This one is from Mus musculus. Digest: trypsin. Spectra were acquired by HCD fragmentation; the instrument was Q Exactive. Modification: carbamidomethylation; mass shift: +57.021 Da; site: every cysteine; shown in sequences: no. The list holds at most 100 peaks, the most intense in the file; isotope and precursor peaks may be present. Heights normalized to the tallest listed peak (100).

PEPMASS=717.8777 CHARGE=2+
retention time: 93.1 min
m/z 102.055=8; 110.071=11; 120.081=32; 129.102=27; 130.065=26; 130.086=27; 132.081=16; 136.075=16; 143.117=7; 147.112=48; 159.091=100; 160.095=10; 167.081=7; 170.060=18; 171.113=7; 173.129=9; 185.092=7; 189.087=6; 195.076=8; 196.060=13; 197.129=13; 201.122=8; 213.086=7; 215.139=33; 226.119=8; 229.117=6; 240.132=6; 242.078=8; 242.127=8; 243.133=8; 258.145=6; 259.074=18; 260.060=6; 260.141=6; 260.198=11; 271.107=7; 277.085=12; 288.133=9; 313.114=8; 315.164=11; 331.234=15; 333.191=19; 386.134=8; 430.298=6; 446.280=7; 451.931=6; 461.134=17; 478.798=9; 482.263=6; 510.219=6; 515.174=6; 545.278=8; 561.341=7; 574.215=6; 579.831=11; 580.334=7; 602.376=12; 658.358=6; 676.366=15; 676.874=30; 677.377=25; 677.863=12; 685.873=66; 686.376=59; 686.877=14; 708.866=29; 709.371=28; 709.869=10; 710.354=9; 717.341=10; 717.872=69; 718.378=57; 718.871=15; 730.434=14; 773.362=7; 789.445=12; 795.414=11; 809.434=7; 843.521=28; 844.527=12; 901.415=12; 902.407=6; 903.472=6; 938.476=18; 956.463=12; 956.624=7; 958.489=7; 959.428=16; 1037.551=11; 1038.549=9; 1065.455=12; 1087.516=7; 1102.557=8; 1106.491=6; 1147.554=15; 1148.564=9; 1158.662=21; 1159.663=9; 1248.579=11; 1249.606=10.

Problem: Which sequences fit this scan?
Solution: EM[+15.9949]SDIIQRLWK (0.99)

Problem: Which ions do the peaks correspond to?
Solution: imm W = 159.091; prec^2 = 717.872; prec-64^2 = 685.873; prec-64^2+i = 686.376; prec^2+i = 718.378; y1 = 147.112; prec-18^2 = 708.866; y6 = 843.521; prec-18^2+i = 709.371; y1-18 = 129.102; y1-17 = 130.086; y9 = 1158.662; y2 = 333.191; b2-18 = 259.074; b4-18 = 461.134; y5 = 730.434; prec-64^2+2i = 686.877; b2 = 277.085; y4 = 602.376; y6+i = 844.527; y9^2 = 579.831; imm W+i = 160.095; prec-18^2+2i = 709.869; b9-64 = 1038.549; y9+i = 1159.663; b9 = 1102.557; a1 = 102.055; b2-64 = 213.086; y3 = 446.280; y9^2+i = 580.334; b5-18 = 574.215
Another precursor seems to contribute: EIFDSRGNPTVEVDLYTAK (3+, m/z 718.70): b2 = 243.133; y4 = 482.263; y7 = 809.434; y8 = 938.476; y9 = 1037.551